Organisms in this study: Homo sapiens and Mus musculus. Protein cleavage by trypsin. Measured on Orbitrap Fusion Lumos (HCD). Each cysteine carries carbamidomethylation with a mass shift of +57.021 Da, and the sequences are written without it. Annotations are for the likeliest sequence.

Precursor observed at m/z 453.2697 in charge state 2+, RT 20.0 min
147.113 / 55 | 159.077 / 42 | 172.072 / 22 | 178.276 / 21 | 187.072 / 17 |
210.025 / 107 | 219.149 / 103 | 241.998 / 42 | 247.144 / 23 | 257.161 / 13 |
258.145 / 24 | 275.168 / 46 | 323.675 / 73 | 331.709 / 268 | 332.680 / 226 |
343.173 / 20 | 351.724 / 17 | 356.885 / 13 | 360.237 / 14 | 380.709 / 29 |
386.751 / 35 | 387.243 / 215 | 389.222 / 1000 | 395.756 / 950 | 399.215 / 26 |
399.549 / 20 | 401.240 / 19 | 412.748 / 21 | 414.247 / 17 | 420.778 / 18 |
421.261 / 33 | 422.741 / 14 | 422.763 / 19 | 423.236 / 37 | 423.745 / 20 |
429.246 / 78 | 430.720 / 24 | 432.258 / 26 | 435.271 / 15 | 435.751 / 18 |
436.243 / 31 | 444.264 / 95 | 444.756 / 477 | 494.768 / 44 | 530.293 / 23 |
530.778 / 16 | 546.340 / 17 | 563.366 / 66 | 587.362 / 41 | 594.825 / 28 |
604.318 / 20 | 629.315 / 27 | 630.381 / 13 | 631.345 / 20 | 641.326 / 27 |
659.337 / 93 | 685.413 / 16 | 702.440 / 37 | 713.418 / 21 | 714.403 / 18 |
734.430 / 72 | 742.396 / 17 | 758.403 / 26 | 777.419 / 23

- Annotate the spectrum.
  147.113 [y1], 159.077 [a2], 187.072 [b2], 323.675 [b5^2], 343.173 [b3], 351.724 [y5-NH3^2], 360.237 [y5^2], 387.243 [y6-NH3^2], 395.756 [y6^2], 444.264 [prec-H2O^2], 444.756 [prec-NH3^2], 546.340 [y4-NH3], 563.366 [y4], 629.315 [b5-NH3], 702.440 [y5-NH3], 742.396 [b6-NH3]

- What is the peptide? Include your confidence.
  DARFRIK
Posterior probability: 0.98
Alternative assignments: none close

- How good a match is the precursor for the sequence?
  The calculated value is m/z 453.2694, and the resulting error is +0.6 ppm.

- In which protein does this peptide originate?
  Polymerase delta-interacting protein 3 (POLDIP3, Q9BY77, Homo sapiens), residues 82 to 88; it is shared, with other genes numbering 1.

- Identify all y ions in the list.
  y1, y4, y5 and y6.

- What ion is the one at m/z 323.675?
  m/z 323.675 is b5^2: the first 5 residues (DARFR), charge 2+.